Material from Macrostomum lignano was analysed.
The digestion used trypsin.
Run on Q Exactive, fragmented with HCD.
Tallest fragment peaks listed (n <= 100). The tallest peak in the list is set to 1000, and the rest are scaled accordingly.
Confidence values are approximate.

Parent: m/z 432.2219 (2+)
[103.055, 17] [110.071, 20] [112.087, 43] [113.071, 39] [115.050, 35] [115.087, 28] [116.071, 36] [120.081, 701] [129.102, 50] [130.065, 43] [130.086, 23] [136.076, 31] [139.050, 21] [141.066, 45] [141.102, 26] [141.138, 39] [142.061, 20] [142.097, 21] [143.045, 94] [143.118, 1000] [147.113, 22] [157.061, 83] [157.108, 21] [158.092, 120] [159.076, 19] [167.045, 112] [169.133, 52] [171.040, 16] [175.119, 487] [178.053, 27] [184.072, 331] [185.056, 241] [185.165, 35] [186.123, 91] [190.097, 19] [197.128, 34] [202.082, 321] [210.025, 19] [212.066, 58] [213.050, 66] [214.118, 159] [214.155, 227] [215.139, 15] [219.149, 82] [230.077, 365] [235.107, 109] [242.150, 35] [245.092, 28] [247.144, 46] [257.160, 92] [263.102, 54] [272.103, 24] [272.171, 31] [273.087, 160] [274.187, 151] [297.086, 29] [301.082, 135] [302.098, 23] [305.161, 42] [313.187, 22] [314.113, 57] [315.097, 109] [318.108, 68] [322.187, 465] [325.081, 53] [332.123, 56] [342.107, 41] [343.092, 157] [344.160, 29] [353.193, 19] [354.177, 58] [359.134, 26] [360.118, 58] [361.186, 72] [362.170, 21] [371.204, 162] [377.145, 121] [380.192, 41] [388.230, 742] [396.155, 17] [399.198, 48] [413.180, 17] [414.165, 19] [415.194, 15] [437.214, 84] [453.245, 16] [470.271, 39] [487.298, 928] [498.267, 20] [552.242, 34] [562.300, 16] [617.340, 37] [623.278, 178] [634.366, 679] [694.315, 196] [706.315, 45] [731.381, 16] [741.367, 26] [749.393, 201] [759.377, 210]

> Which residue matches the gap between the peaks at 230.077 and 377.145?
The residue mass of phenylalanine (F) is 147.068, which matches the gap of 147.068.

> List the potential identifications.
#1 NDFVNVR: near certain

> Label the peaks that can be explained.
112.09 [immonium R-NH3]; 120.08 [immonium F]; 157.11 [y_1-H2O]; 158.09 [y_1-NH3]; 175.12 [y_1]; 186.12 [VN-CO internal]; 202.08 [a_2]; 212.07 [b_2-H2O]; 213.05 [b_2-NH3]; 214.12 [VN internal]; 219.15 [FV-CO internal]; 230.08 [b_2]; 235.11 [DF-CO internal]; 247.14 [FV internal]; 257.16 [y_2-NH3]; 263.10 [DF internal]; 274.19 [y_2]; 313.19 [VNV internal]; 359.13 [b_3-H2O]; 360.12 [b_3-NH3]; 361.19 [FVN internal]; 362.17 [DFV internal]; 371.20 [y_3-NH3]; 377.15 [b_3]; 388.23 [y_3]; 470.27 [y_4-NH3]; 487.30 [y_4]; 617.34 [y_5-NH3]; 634.37 [y_5]; 731.38 [y_6-H2O]; 749.39 [y_6]

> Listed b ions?
b2 and b3.

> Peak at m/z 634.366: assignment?
Ion: y_5. m/z: 634.366. Corresponds to the last 5 residues (FVNVR), charge 1+.

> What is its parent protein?
VWFA domain-containing protein (A0A1I8G8D6), residues 4165 to 4171 (shared; other genes: 1).

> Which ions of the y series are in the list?
y1, y2, y3, y4, y5 and y6.